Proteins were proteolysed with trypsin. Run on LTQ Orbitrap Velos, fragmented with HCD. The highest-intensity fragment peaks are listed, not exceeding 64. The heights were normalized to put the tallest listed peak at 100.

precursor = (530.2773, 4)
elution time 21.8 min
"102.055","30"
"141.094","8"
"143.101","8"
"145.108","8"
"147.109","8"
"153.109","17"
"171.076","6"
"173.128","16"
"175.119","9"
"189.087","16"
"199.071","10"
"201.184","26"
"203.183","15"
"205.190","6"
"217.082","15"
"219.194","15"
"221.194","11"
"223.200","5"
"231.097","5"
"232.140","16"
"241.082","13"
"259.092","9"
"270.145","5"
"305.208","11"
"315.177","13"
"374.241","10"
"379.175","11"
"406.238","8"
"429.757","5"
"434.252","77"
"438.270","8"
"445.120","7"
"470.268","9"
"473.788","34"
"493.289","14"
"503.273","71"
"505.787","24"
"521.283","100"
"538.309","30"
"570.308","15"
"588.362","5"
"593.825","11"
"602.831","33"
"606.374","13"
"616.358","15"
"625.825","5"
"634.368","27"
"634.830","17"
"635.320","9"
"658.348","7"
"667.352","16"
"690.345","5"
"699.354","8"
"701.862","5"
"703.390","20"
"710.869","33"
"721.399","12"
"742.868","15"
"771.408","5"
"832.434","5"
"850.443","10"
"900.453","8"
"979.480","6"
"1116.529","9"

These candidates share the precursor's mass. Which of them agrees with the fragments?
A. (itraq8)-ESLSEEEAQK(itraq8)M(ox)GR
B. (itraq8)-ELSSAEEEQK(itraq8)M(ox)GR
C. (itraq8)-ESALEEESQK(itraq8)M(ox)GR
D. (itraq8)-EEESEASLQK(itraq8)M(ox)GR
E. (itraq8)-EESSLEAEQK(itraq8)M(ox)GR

A, that is, (itraq8)-ESLSEEEAQK(itraq8)M(ox)GR.

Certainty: almost certain
Fragment assignments:
- y1, 175.12
- y2, 232.14
- y3, 379.18
- y4^2, 406.24
- y5^2, 470.27
- y6^2, 505.79
- y7^2, 570.31
- y8^2, 634.83
- y9^2, 699.35
- y10^2, 742.87
- b1, 434.25
- b2, 521.28
- b3, 634.37
- b4, 721.40
- b5, 850.44
- b6, 979.48
- y3-64, 315.18
- y4-64^2, 374.24
- y5-64^2, 438.27
- y6-64^2, 473.79
- y7-64^2, 538.31
- y8-64^2, 602.83
- y8-18^2, 625.83
- y9-64^2, 667.35
- y9-18^2, 690.35
- y10-64^2, 710.87
- b2-18, 503.27
- b3-18, 616.36
- b4-18, 703.39
- b5-18, 832.43
- a2, 493.29
- a3, 606.37
- SE-28 internal, 189.09
- SE-18 internal, 199.07
- SE internal, 217.08
- EE-28 internal, 231.10
- EE-18 internal, 241.08
- EE internal, 259.09
- immonium E, 102.06
- intact tag, 305.21
- y8^2 M+1, 635.32